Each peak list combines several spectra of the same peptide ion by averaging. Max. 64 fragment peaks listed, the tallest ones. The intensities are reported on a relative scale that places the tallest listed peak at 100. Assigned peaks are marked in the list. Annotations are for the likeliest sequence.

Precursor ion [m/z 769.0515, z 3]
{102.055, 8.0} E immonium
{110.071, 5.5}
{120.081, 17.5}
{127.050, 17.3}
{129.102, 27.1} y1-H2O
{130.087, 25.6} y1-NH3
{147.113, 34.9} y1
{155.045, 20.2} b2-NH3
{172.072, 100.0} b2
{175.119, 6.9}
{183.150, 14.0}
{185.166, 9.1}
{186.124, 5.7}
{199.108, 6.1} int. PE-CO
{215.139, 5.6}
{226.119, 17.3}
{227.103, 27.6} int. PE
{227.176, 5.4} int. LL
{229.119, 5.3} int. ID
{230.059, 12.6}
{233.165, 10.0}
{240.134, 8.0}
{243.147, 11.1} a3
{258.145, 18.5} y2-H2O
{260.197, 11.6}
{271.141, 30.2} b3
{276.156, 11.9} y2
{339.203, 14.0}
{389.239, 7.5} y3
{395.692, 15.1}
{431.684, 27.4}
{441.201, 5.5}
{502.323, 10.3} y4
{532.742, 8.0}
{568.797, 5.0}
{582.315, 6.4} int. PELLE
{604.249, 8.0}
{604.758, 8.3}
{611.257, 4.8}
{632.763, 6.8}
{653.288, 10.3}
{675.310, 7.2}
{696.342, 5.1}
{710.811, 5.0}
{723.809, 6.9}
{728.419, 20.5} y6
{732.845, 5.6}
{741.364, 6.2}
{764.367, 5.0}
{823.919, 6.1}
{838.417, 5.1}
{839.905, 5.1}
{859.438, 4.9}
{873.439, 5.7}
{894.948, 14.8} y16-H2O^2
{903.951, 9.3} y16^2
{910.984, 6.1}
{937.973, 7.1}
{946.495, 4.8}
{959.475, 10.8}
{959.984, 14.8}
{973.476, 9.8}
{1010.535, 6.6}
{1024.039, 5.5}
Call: GNVIDPLDMVDGISLPELLEK with a potassium ion in place of a proton (+37.956 Da); the site is not settled
Estimated probability: 0.90
From protein: Valine--tRNA ligase (valS, P07118)

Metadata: The sample under study is from Escherichia coli. Fragmentation = HCD.